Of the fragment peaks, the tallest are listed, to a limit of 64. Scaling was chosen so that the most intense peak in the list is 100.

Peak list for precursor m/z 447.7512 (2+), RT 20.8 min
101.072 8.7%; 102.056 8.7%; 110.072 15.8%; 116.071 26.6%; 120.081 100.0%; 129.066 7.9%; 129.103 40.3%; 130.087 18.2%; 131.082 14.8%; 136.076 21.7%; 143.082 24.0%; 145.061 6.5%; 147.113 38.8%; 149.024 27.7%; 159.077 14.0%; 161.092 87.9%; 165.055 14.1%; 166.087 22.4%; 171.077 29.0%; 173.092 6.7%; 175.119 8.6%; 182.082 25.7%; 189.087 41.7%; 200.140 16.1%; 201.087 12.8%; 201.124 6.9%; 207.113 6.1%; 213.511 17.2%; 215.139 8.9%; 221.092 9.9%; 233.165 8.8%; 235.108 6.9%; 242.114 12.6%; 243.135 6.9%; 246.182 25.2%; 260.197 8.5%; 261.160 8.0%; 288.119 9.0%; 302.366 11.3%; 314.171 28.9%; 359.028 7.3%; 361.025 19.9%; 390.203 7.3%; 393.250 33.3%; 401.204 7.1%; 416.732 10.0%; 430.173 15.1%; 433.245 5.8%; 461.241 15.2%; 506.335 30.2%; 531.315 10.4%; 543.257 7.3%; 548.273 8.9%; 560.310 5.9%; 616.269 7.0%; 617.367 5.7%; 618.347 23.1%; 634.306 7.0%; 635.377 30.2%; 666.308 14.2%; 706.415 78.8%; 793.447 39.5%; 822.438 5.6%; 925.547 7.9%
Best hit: TSAEIFVK
Estimated probability: 0.99
Modifications: none
Formula: C41H67N9O13
Error: +2.2 ppm
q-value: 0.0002
Specificity: one end was not made by the enzyme
Order not fixed by the main ion series: none
Labelled peaks:
  102.056 imm(E)
  120.081 imm(F)
  129.103 y1-H2O
  130.087 y1-NH3
  131.082 internal SA-CO
  147.113 y1
  159.077 internal SA
  161.092 a2
  171.077 b2-H2O
  173.092 internal AE-CO
  189.087 b2
  201.087 internal AE
  215.139 internal EI-CO
  233.165 internal IF-CO
  242.114 b3-H2O
  243.135 internal EI
  246.182 y2
  261.160 internal IF
  288.119 internal SAE
  314.171 internal AEI
  390.203 internal EIF
  393.250 y3
  401.204 internal SAEI
  461.241 internal AEIF
  506.335 y4
  617.367 y5-H2O
  618.347 y5-NH3
  635.377 y5
  706.415 y6
  793.447 y7

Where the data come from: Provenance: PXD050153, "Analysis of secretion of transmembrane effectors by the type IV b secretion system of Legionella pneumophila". organism=Legionella pneumophila. Protein cleavage by trypsin. Fragmentation: HCD; instrument: Q Exactive.